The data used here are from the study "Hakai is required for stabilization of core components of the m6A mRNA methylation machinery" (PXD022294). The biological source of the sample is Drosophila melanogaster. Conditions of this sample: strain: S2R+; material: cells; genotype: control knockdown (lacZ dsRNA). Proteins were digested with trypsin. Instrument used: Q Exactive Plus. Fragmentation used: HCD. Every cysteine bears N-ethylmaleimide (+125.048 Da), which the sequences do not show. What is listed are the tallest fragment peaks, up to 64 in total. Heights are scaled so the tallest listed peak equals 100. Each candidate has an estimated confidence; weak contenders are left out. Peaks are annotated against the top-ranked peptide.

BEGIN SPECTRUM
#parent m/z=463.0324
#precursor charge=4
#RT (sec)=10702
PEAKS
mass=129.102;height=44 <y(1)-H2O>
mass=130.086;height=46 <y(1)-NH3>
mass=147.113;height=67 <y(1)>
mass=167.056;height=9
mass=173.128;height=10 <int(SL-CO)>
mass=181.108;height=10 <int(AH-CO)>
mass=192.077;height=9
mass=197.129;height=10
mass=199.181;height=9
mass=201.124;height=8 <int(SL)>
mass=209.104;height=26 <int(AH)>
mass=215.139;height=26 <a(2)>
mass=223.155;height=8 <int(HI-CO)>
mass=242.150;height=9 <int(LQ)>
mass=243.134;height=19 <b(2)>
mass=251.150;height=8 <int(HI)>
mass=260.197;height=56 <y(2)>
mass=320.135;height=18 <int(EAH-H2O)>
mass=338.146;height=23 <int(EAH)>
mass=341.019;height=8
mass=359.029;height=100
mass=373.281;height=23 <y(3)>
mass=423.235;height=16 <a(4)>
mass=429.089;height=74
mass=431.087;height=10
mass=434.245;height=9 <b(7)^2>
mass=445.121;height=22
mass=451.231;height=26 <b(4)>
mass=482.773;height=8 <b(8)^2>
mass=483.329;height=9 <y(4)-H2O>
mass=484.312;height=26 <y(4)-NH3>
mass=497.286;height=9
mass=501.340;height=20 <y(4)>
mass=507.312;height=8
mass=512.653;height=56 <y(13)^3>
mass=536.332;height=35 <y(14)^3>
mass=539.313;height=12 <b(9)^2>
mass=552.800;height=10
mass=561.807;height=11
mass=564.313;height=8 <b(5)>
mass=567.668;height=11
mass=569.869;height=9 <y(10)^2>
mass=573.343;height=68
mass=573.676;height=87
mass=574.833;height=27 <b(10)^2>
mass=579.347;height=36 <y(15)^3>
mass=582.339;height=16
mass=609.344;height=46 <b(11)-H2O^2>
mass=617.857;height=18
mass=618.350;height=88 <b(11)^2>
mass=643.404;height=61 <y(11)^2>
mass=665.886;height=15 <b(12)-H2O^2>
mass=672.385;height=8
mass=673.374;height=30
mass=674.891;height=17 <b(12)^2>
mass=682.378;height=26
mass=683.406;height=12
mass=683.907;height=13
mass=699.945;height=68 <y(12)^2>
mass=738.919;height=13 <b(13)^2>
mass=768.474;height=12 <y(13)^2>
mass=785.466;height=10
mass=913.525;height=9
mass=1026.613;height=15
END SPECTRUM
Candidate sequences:
#1 LEAHIFRPLASLQILK 99%
Calculated monoisotopic mass: 1848.0985 Da; Precursor mass error: +1.1 ppm; Share of listed intensity explained: 62%; Bonds covered: 15 of 15; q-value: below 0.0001